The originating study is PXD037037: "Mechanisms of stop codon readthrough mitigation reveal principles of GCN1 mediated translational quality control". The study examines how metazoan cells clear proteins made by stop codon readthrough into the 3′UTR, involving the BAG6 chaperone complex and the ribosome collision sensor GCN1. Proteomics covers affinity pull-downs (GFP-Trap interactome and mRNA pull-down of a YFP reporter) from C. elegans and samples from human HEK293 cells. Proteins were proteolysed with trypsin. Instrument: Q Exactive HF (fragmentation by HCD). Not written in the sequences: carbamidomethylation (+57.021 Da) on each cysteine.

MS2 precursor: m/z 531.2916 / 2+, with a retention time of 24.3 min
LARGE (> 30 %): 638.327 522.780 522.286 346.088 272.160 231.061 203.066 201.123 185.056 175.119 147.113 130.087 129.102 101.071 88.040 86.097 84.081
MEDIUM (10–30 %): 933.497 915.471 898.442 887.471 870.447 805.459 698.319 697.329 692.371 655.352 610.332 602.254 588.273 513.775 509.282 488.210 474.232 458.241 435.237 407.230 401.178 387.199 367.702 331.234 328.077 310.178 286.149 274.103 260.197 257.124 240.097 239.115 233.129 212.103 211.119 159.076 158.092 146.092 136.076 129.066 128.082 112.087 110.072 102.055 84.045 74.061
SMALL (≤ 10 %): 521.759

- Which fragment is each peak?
  147.113 → y1
129.102 → y1-H2O
522.286 → p-H2O²⁺
86.097 → imm L/I
130.087 → y1-NH3
522.780 → p-NH3²⁺
84.081 → imm K-NH3
638.327 → b5-NH3
101.071 → a1
84.045 → imm E-H2O
458.241 → b7²⁺
805.459 → y6
240.097 → b2-NH3
102.055 → imm E
407.230 → y3
136.076 → imm Y
509.282 → b4-NH3
367.702 → b6-H2O²⁺
915.471 → b7
887.471 → a7
655.352 → b5
898.442 → b7-NH3
310.178 → y2
239.115 → b2-H2O
257.124 → b2
112.087 → imm R-NH3
286.149 → int. RE
692.371 → y5

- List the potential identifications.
  QQLREPYK 98%

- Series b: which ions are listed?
  b2, b5 and b7.